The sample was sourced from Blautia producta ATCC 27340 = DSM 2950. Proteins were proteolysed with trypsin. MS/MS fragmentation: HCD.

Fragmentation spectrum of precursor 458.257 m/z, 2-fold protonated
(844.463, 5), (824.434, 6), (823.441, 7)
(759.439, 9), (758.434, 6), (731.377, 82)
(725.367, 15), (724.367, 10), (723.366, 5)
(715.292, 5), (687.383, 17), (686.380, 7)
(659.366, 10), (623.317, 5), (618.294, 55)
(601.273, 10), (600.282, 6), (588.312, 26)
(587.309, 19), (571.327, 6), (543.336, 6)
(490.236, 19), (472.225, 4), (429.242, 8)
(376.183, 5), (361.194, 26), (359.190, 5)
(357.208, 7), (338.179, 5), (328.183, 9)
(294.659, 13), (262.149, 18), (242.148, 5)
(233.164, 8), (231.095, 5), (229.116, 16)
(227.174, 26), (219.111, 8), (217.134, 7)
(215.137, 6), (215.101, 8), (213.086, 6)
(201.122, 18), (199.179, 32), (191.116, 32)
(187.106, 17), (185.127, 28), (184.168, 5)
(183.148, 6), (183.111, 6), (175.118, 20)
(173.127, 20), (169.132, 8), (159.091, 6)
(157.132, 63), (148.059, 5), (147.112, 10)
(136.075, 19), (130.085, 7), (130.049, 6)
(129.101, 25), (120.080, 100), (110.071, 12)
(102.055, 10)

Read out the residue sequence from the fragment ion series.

At charge 2+, a precursor m/z of 458.257 gives a neutral mass of 914.499 Da.

With water plus a proton (19.018) as the starting point, the y ladder from the C-terminus reads:
y1 175.118: +156.100 = R
y2 361.194: +186.076 = W
y3 490.236: +129.042 = E
y4 618.294: +128.058 = Q
y5 731.377: +113.083 = L/I
y6 844.463: +113.086 = L/I
From the last y ion to the whole peptide (MH+): 71.04 = A

The spectrum is assigned to ALLQEWR, calculated mass 914.497 Da. Caveat: nothing in these steps tells L from I.

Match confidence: 0.99
Fragment assignments: 175.118 is y_1, 361.194 is y_2, 490.236 is y_3, 618.294 is y_4, 731.377 is y_5, 844.463 is y_6, 185.127 is b_2, 472.225 is y_3-H2O, 600.282 is y_4-H2O, 601.273 is y_4-NH3, 724.367 is b_6-NH3, 157.132 is a_2, 102.055 is E immonium, 159.091 is W immonium